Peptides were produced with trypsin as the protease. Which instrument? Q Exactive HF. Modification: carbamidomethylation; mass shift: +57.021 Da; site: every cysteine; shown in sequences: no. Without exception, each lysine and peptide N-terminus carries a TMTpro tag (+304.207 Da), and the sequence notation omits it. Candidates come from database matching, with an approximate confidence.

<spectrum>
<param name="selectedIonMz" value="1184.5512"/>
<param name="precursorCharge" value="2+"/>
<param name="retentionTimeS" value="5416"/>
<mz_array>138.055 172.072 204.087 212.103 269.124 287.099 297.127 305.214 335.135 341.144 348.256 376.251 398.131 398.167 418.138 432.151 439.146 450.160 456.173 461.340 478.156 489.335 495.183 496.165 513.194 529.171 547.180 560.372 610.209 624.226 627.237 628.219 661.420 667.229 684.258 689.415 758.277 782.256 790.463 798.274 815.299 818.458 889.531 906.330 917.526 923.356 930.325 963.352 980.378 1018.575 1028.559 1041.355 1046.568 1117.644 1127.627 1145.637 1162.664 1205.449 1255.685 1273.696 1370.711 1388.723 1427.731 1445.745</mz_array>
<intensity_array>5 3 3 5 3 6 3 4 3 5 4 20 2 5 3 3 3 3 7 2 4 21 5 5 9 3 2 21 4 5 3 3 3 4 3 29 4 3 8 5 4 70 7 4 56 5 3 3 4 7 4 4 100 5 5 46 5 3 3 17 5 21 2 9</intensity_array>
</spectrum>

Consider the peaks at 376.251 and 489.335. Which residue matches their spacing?
The peaks are 113.084 apart, matching leucine or isoleucine (L/I) with residue mass 113.084.

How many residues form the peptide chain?
19 residues.

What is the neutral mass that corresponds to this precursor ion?
2367.088 Da; that is (m/z − 1.00728) times 2.

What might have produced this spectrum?
ALAEEVEVQDGPNEDGNMF
Estimated probability: 0.99
Alternative assignments: none close

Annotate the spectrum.
172.072 is int(GN), 212.103 is int(PN), 269.124 is int(GPN), 287.099 is int(DGN), 297.127 is y_2, 305.214 is cleaved tag, 341.144 is int(PNE), 348.256 is a_1, 376.251 is b_1, 398.167 is int(QDGP), 418.138 is int(DGNM), 456.173 is int(PNED), 461.340 is a_2, 489.335 is b_2, 513.194 is int(PNEDG), 560.372 is b_3, 627.237 is int(PNEDGN), 661.420 is a_4, 689.415 is b_4, 790.463 is a_5, 818.458 is b_5, 889.531 is a_6, 906.330 is y_8-NH3, 917.526 is b_6, 923.356 is y_8, 963.352 is y_9-NH3, 980.378 is y_9, 1018.575 is a_7, 1028.559 is b_7-H2O, 1046.568 is b_7, 1117.644 is a_8, 1127.627 is b_8-H2O, 1145.637 is b_8, 1205.449 is y_11-H2O, 1255.685 is b_9-H2O, 1273.696 is b_9, 1370.711 is b_10-H2O, 1388.723 is b_10, 1427.731 is b_11-H2O, 1445.745 is b_11

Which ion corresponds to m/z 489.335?
The signal at m/z 489.335 is annotated b_2: the first 2 residues (AL), charge 1+.